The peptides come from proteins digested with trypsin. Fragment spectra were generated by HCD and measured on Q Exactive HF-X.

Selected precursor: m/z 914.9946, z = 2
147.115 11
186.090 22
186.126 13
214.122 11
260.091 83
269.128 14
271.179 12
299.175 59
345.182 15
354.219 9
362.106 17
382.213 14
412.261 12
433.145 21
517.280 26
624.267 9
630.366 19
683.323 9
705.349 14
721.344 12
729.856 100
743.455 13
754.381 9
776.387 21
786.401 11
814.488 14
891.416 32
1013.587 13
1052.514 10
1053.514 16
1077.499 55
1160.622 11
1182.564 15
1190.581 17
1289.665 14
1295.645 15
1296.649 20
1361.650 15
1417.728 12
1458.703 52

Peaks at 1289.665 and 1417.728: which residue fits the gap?
The match is glutamine (Q): gap 128.063, residue mass 128.059.

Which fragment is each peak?
y1 +K (147.115); y4 +NQQ (517.280); y5 +L (630.366); y6 +L (743.455); y7 +A (814.488); y9 +AQ (1013.587); y10 +M[Oxidation] (1160.622); y11 +E (1289.665); y12 +Q (1417.728); b2 +NA (186.090); b3 +L (299.175); b4 +L (412.261); a3 (271.179)

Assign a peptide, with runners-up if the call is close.
NALLQEM[Oxidation]AQALLNQQK (almost certain)
Probably co-isolated: SGDLPGNLWDASDDQIK (2+, m/z 915.94): b3 (260.091); y6 (705.349); b8 (754.381); y7 (776.387); y8 (891.416); y9 (1077.499); y10 (1190.581); y12 (1361.650); y13 (1458.703)